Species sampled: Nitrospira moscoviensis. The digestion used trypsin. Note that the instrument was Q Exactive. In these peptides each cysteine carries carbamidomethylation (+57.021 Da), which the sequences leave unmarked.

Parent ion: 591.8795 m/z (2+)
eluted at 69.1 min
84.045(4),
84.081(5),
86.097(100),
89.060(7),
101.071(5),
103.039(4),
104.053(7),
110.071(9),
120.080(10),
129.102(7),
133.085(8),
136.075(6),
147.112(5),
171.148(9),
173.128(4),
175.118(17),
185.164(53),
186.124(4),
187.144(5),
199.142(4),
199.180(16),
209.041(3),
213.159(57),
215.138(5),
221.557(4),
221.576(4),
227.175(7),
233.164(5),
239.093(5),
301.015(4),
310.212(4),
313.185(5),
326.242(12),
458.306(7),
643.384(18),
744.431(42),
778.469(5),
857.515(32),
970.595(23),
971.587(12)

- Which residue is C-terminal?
  Arginine, i.e. R.

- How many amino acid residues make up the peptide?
  Its length is 11 residues.

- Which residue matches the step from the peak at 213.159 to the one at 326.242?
  It works out to 113.083, which fits leucine or isoleucine (L/I) (residue mass 113.084).

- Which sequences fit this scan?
  LVILTGQGLLR (99%)

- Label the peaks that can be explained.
  84.045 -> imm Q-NH3 | 86.097 -> imm L/I | 101.071 -> imm Q | 175.118 -> y1+ | 185.164 -> a2+ | 187.144 -> int. LT-CO | 199.180 -> int. IL-CO | 213.159 -> b2+ | 215.138 -> int. LT | 227.175 -> int. IL | 326.242 -> b3+ | 458.306 -> y4+ | 643.384 -> y6+ | 744.431 -> y7+ | 857.515 -> y8+ | 970.595 -> y9+